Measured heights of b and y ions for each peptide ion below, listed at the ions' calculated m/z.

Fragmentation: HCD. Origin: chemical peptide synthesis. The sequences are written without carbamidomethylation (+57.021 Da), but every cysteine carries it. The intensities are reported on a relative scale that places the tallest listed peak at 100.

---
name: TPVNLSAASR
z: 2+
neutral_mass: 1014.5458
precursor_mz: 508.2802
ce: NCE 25
peak_mz: [175.119, 199.108, 262.151, 298.176, 302.674, 333.188, 359.696, 404.225, 409.230, 412.219, 457.756, 491.257, 525.303, 604.341, 612.335, 683.372, 718.384, 817.453, 914.505]
intensity: [4, 25, 4, 24, 1, 6, 1, 13, 9, 16, 100, 63, 16, 25, 3, 1, 55, 26, 2]
label: ["y1", "b2", "y2", "b3", "y6 2+", "y3", "y7 2+", "y4", "y8 2+", "b4", "y9 2+", "y5", "b5", "y6", "b6", "b7", "y7", "y8", "y9"]

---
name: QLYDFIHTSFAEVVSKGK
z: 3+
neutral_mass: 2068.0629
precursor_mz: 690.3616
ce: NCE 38
peak_mz: [147.113, 204.134, 242.150, 259.668, 332.229, 405.213, 419.261, 518.330, 617.398, 645.346, 746.441, 817.478, 832.936, 914.467, 964.546, 1051.578, 1152.626, 1289.685]
intensity: [22, 76, 26, 2, 42, 7, 100, 68, 40, 16, 17, 25, 3, 6, 10, 28, 28, 13]
label: ["y1", "y2", "b2", "y5 2+", "y3", "b3", "y4", "y5", "y6", "y12 2+", "y7", "y8", "y15 2+", "y16 2+", "y9", "y10", "y11", "y12"]

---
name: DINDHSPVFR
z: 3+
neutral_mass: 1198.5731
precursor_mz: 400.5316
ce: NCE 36
peak_mz: [175.119, 229.118, 259.658, 322.187, 371.703, 421.256, 429.217, 486.238, 518.309, 595.247, 605.341, 742.399, 857.426]
intensity: [43, 4, 5, 34, 9, 15, 3, 3, 100, 1, 75, 12, 1]
label: ["y1", "b2", "y4 2+", "y2", "y6 2+", "y3", "y7 2+", "y8 2+", "y4", "b5", "y5", "y6", "y7"]

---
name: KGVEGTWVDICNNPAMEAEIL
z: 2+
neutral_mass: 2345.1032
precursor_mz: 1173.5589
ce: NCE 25
peak_mz: [245.186, 572.304, 758.383, 821.388, 857.452, 873.439, 886.908, 951.430, 972.479, 986.948, 1051.469, 1085.563, 1108.012, 1473.679]
intensity: [6, 14, 12, 29, 35, 22, 21, 42, 17, 45, 100, 37, 44, 13]
label: ["y2", "b6", "b7", "b15 2+", "b8", "y8", "b16 2+", "b17 2+", "b9", "b18 2+", "b19 2+", "b10", "b20 2+", "b13"]

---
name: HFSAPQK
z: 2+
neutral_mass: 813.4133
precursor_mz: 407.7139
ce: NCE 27
peak_mz: [147.113, 285.135, 372.224, 443.204, 443.261, 530.293, 668.315, 677.362]
intensity: [71, 100, 68, 87, 10, 59, 44, 72]
label: ["y1", "b2", "y3", "b4", "y4", "y5", "b6", "y6"]

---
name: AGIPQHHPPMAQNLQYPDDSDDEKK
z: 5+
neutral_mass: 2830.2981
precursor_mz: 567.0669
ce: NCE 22
peak_mz: [129.066, 147.113, 202.629, 242.150, 275.208, 350.152, 356.180, 361.172, 404.250, 404.507, 418.685, 422.545, 447.193, 460.559, 476.199, 484.888, 498.254, 519.277, 524.725, 533.766, 540.940, 569.285, 595.295, 606.257, 627.646, 633.314, 634.304, 670.286, 690.336, 721.336, 726.828, 741.379, 746.878, 783.850, 810.907, 836.363, 892.438, 951.390, 1048.443]
intensity: [1, 2, 1, 3, 3, 9, 1, 1, 1, 4, 1, 5, 1, 9, 2, 5, 10, 1, 72, 2, 3, 10, 3, 65, 1, 29, 9, 32, 100, 2, 3, 2, 17, 2, 11, 2, 1, 2, 7]
label: ["b2", "y1", "y3 2+", "b3", "y2", "y9 3+", "b10 3+", "y6 2+", "y3", "y10 3+", "y7 2+", "b12 3+", "y11 3+", "b13 3+", "y8 2+", "y12 3+", "b14 3+", "y4", "y9 2+", "b10 2+", "b15 3+", "b11 2+", "b16 3+", "y10 2+", "b17 3+", "b12 2+", "y5", "y11 2+", "b13 2+", "y6", "y12 2+", "b7", "b14 2+", "y13 2+", "b15 2+", "y7", "b16 2+", "y8", "y9"]

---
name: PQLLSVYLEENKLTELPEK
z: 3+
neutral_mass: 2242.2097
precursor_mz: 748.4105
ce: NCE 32
peak_mz: [147.113, 187.108, 226.119, 276.155, 339.203, 373.208, 452.287, 486.292, 536.306, 539.319, 600.827, 615.335, 638.387, 665.348, 716.383, 721.891, 801.451, 803.422, 829.467, 852.956, 879.470, 896.472, 953.014, 1009.556, 1071.604, 1200.647, 1329.690, 1442.774, 1605.837]
intensity: [19, 5, 100, 7, 50, 94, 19, 19, 6, 8, 4, 10, 7, 3, 20, 7, 10, 15, 24, 8, 7, 24, 23, 29, 9, 8, 15, 11, 10]
label: ["y1", "y3 2+", "b2", "y2", "b3", "y3", "b4", "y4", "y9 2+", "b5", "y10 2+", "y5", "b6", "y11 2+", "y6", "y12 2+", "b7", "y13 2+", "y7", "y14 2+", "b15 2+", "y15 2+", "y16 2+", "y17 2+", "y9", "y10", "y11", "y12", "y13"]

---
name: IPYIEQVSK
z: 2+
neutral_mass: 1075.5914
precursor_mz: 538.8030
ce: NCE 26
peak_mz: [147.113, 211.144, 234.145, 333.213, 374.207, 433.735, 461.272, 482.261, 487.292, 590.314, 616.334, 703.398, 744.393, 843.461, 866.462, 930.493, 963.515]
intensity: [1, 5, 2, 1, 3, 2, 1, 100, 1, 5, 1, 7, 1, 1, 13, 1, 10]
label: ["y1", "b2", "y2", "y3", "b3", "y7 2+", "y4", "y8 2+", "b4", "y5", "b5", "y6", "b6", "b7", "y7", "b8", "y8"]

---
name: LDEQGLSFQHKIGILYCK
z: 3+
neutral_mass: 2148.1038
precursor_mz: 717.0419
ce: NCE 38
peak_mz: [147.113, 229.118, 307.143, 358.161, 470.207, 583.291, 747.400, 753.396, 832.453, 866.480, 994.575, 1131.634]
intensity: [37, 91, 100, 8, 54, 28, 7, 38, 17, 27, 27, 9]
label: ["y1", "b2", "y2", "b3", "y3", "y4", "y12 2+", "y6", "y14 2+", "y7", "y8", "y9"]

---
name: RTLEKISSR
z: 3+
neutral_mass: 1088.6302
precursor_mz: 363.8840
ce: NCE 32
peak_mz: [175.119, 258.156, 262.151, 349.183, 371.235, 371.240, 462.267, 500.283, 590.362, 628.378]
intensity: [73, 13, 17, 100, 43, 43, 73, 52, 12, 47]
label: ["y1", "b2", "y2", "y3", "b6 2+", "b3", "y4", "b4", "y5", "b5"]

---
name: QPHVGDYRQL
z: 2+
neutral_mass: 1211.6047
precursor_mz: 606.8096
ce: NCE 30
peak_mz: [132.102, 226.119, 363.178, 416.262, 494.254, 541.262, 542.780, 579.325, 694.352, 751.373, 850.442, 987.501]
intensity: [3, 2, 4, 2, 100, 12, 11, 65, 5, 84, 43, 56]
label: ["y1", "b2", "b3", "y3", "y8 2+", "b9 2+", "y9 2+", "y4", "y5", "y6", "y7", "y8"]

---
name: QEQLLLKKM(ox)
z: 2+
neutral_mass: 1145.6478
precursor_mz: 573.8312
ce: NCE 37
peak_mz: [166.053, 258.108, 294.148, 324.709, 381.251, 386.167, 422.243, 445.281, 491.308, 499.251, 535.327, 612.335, 648.411, 761.495, 889.554, 1018.597]
intensity: [56, 47, 100, 3, 3, 32, 80, 2, 3, 10, 67, 4, 53, 27, 8, 2]
label: ["y1", "b2", "y2", "y5 2+", "y6 2+", "b3", "y3", "y7 2+", "b8 2+", "b4", "y4", "b5", "y5", "y6", "y7", "y8"]